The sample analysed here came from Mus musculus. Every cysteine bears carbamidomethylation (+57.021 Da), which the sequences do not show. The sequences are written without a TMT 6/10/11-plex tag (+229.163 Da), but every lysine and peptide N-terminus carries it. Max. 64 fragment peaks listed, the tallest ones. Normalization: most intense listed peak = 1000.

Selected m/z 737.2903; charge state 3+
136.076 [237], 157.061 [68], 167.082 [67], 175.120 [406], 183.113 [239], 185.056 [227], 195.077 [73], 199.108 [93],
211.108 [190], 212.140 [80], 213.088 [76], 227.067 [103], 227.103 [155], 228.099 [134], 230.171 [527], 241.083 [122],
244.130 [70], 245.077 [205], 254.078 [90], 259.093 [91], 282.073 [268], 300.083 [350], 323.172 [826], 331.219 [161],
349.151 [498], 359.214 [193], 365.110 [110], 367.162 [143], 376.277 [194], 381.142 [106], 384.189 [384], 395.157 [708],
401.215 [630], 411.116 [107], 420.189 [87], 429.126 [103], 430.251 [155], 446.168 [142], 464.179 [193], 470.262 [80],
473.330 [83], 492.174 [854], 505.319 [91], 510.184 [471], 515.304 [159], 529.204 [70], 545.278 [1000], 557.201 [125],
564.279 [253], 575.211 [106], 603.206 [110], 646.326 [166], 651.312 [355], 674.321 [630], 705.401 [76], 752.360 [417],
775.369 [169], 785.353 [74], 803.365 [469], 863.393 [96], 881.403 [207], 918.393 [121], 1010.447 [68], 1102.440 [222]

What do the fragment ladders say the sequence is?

The uncharged mass of the precursor at m/z 737.2903 (3+) is 2208.849 Da.

y ions in order from the C-terminus, measured from water plus a proton (19.018):
y1 175.120: +156.102 = R
y3 401.215: +226.095 = possibly E + P
y4 564.279: +163.064 = Y
y5 651.312: +87.033 = S
y6 752.360: +101.048 = T
y7 881.403: +129.043 = E
y8 1010.447: +129.044 = E
Taking the last y ion from MH+ leaves 1199.41 = a stretch that the mass alone does not identify

In the b series, reading runs from the N-terminus and begins at a proton (1.007):
b1 359.214: +358.207 = E with the terminal +229.16
b2 430.251: +71.037 = A
b3 545.278: +115.027 = D
b4 674.321: +129.043 = E
b5 803.365: +129.044 = E
b6 918.393: +115.028 = D

Across the two ladders, b 918.393 to the complement of y 1010.447: 282.02 = a stretch that the mass alone does not identify

So far the sequence reads EADEED<gap 282.02>EETSY<gap 226.095>R, with masses in place of the unread parts.

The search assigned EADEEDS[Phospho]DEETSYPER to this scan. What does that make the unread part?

- S[Phospho]D: calculated 282.025, observed 282.02
- PE: calculated 226.095, observed 226.095
The whole peptide comes to 2208.842 Da, against 2208.849 measured.

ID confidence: near certain, 99%
Identified fragments:
136.076: imm. Y
175.120: y1
199.108: internal-PE-CO
227.067: internal-DE-H2O
227.103: internal-PE
230.171: cleaved tag
241.083: internal-EE-H2O
245.077: internal-DE
259.093: internal-EE
331.219: a1
359.214: b1
384.189: y3-NH3
401.215: y3
430.251: b2
545.278: b3
564.279: y4
646.326: a4
651.312: y5
674.321: b4
752.360: y6
775.369: a5
785.353: b5-H2O
803.365: b5
863.393: y7-H2O
881.403: y7
918.393: b6
1010.447: y8
1102.440: b8-H3PO4